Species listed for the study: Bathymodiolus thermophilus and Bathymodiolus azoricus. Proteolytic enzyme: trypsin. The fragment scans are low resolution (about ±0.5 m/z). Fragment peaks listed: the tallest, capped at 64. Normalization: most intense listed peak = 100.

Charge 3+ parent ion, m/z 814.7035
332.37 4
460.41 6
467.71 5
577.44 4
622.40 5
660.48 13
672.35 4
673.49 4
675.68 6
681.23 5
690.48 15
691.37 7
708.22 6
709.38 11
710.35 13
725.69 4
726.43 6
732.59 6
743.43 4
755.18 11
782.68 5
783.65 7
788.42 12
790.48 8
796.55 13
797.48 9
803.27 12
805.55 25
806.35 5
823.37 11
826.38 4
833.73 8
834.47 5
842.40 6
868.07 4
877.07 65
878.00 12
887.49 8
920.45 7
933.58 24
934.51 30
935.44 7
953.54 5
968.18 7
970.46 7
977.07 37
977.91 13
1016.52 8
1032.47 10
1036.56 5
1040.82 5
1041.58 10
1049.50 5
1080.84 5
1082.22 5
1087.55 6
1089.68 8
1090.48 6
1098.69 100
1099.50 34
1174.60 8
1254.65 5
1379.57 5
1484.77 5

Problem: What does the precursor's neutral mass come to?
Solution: It comes to 2441.089 Da, via (m/z − 1.00728) × 3.

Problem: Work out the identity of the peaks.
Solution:
b5	577.44
y5	622.40
b6-H2O	672.35
y11++	675.68
b6	690.48
b6 iso1	691.37
b13++	755.18
b14++	803.27
y14++	833.73
y15++	877.07
y16++	933.58
y8	934.51
y8 iso1	935.44
y17++	977.07
y9	1049.50
y19-H2O++	1089.68
y19++	1098.69

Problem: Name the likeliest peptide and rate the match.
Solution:
1) FVDQSISTNTHYDPSQFEGNR 0.98

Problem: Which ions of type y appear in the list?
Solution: y5, y8, y9, y11, y14, y15, y16, y17 and y19.

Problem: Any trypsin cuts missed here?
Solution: It has none.

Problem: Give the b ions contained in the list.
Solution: b5, b6, b13 and b14.